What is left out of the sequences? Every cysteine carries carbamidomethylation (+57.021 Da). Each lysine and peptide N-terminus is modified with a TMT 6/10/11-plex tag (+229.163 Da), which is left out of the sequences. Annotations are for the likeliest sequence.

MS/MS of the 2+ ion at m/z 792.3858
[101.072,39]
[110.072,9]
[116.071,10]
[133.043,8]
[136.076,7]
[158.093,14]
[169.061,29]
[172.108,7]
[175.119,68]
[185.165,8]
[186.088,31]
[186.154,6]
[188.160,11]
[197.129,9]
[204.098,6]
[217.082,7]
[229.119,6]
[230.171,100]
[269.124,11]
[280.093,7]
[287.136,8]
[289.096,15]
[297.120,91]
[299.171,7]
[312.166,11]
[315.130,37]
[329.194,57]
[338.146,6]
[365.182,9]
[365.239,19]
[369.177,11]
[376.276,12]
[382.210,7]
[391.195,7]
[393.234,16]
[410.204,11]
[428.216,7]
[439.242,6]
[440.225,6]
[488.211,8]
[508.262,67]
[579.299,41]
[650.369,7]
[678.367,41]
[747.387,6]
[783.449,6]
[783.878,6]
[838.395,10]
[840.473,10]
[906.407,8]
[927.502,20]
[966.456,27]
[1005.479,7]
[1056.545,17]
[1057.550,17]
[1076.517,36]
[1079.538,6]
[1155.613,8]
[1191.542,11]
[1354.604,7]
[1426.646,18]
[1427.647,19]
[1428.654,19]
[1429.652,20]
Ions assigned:
175.12	y1 +R
391.20	y3 +SE
906.41	y7
1005.48	y8 +V
1076.52	y9 +A
1191.54	y10 +D
393.23	b1 +Y
508.26	b2 +D
579.30	b3 +A
678.37	b4 +V
838.40	b5 +C
966.46	b6 +Q
1079.54	b7 +I
158.09	y1-NH3
287.14	y2-NH3
488.21	y4-NH3
365.18	y6-NH3(2+)
365.24	a1
650.37	a4
783.88	prec-NH3(2+)
101.07	Q immonium
133.04	C(cam) immonium
136.08	Y immonium
230.17	intact tag
Sequence: YDAVCQINSER, high, 99%
Mods: only the fixed ones
Formula: C63[13C]4H107N18[15N]O23S
Error: -2.6 ppm
Explained intensity: 48%
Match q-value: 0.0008
Species: Mus musculus
Neutral mass: 1582.757 Da

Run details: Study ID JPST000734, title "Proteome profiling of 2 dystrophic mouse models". This sample is of Mus musculus origin. Experimental condition: strain: C57BL/6 background; material: tibialis anterior muscle; health: mixed: healthy and Duchenne muscular dystrophy models; multiplexed genotypes: wild type, mdx, mdx52 (3 mice each); fraction: IEF fraction 36. Proteolytic enzyme: trypsin. Run on Q Exactive, fragmented with HCD.